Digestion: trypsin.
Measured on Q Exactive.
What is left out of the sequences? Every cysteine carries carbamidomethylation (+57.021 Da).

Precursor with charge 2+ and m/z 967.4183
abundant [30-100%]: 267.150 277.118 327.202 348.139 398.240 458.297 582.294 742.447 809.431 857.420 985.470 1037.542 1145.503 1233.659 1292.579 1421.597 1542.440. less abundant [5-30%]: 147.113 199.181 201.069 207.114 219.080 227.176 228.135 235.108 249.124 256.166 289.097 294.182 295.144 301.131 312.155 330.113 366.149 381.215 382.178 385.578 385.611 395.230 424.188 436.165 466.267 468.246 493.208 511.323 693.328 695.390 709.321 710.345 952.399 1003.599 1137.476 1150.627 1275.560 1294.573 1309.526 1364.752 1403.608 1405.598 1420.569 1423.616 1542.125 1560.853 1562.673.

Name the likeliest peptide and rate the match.
MSFFEFCQFQNSSFK 0.99

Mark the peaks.
147.11 = y1, 201.07 = b2-H2O, 219.08 = b2, 294.18 = y2, 348.14 = b3-H2O, 366.15 = b3, 381.22 = y3, 382.18 = SFF internal, 424.19 = FFE internal, 436.17 = FCQ internal, 468.25 = y4, 582.29 = y5, 693.33 = y6-NH3, 710.35 = y6, 857.42 = y7, 985.47 = y8, 1145.50 = y9, 1275.56 = y10-NH3, 1292.58 = y10, 1403.61 = y11-H2O, 1421.60 = y11

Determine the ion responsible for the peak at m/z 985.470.
The peak at m/z 985.470 comes from y8, that is, the last 8 residues (QFQNSSFK), charge 1+.

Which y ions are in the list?
y1, y2, y3, y4, y5, y6, y7, y8, y9, y10 and y11.